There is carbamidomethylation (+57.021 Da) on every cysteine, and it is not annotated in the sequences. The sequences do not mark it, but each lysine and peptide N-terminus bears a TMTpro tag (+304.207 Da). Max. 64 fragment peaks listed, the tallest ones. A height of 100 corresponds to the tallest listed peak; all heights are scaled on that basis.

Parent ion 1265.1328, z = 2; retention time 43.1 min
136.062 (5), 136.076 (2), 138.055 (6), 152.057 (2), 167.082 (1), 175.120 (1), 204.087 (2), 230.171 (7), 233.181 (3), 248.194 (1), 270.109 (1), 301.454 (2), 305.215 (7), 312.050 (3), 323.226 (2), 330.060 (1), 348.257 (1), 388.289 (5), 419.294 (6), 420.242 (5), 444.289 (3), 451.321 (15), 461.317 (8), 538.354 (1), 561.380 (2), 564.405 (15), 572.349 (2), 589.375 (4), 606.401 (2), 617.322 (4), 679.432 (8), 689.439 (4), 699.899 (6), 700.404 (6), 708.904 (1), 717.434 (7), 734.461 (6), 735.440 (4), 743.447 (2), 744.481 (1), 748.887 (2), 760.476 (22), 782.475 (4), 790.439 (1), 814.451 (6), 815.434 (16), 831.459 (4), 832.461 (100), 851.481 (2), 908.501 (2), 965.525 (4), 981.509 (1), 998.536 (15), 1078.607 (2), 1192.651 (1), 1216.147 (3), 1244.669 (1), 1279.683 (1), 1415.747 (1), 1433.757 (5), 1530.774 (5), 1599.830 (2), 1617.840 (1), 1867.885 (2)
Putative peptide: RQQDPS(ph)PGSNLGGGDDLK, 0.99
Modifications: phosphorylation on S6; Formula: C90[13C]14H172N27[15N]4O39P; Precursor mass error: -0.3 ppm; Backbone bonds with an ion: 14 of 17; Protein: Core-binding factor subunit beta (Cbfb, Q08024); Taxon: Mus musculus; Measured neutral mass: 2528.251 Da
Interpreted peaks:
305.215: intact tag
451.321: y1
461.317: b1
561.380: a2
564.405: y2
572.349: b2-NH3
589.375: b2
679.432: y3
689.439: a3
700.404: b3-NH3
717.434: b3
814.451: b4-H2O
815.434: b4-NH3
832.461: b4
851.481: y5
908.501: y6
965.525: y7
998.536: b6-H3PO4
1078.607: y8
1192.651: y9
1216.147: precursor-H3PO4++
1279.683: y10
1415.747: y12-H2O
1433.757: y12
1599.830: y14-H3PO4
1867.885: b16-H3PO4

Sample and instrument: The sample was taken from Mus musculus. Recorded for this sample: run type: fraction series; material: leukemia cells from xenograft; health: CRLF2-rearranged Ph-like B-cell acute lymphoblastic leukemia; treatment: ruxolitinib in vivo; extract: TiO2 phosphopeptide enrichment; mixed channels: ruxolitinib 0, 3, 7, 28, 56 days in two xenograft models; fraction: 3. The protease here was trypsin. Measured on Q Exactive HF (HCD).